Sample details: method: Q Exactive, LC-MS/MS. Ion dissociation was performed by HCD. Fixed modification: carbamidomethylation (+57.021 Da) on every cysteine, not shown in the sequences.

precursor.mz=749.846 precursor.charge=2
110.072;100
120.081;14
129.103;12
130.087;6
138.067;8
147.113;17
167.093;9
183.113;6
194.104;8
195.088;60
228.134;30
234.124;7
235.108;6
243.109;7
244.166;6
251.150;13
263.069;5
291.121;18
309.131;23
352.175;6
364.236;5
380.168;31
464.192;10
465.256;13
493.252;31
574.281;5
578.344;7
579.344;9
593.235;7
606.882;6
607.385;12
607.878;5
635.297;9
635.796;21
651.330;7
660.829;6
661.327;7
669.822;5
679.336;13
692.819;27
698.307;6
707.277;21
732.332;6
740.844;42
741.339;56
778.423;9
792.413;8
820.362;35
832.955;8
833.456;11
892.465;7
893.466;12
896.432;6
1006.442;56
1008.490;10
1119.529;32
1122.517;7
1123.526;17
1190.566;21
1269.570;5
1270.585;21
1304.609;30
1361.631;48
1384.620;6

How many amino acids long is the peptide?
A total of 12 residues.

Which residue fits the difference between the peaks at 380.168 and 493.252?
They sit 113.084 apart, and that matches leucine or isoleucine (L/I) (residue mass 113.084).

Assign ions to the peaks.
464.192 is y3 | 593.235 is y4 | 707.277 is y5 | 820.362 is y6 | 1006.442 is y7 | 1119.529 is y8 | 1190.566 is y9 | 1304.609 is y10 | 1361.631 is y11 | 195.088 is b2 | 309.131 is b3 | 380.168 is b4 | 493.252 is b5 | 679.336 is b6 | 792.413 is b7 | 660.829 is b11++ | 291.121 is b3-H2O | 661.327 is b6-H2O | 167.093 is a2 | 352.175 is a4 | 465.256 is a5 | 740.844 is precursor-H2O++ | 741.339 is precursor-NH3++ | 243.109 is int(GNA) | 110.072 is Imm-H

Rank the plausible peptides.
1. HGNALWLNEREC - 99%
Further peaks fit a co-eluting peptide: INFDDNAEFRQK, 2+, precursor 748.86. Ions: 147.113 is y1 | 228.134 is b2 | 578.344 is y4 | 778.423 is y6 | 892.465 is y7 | 1122.517 is y9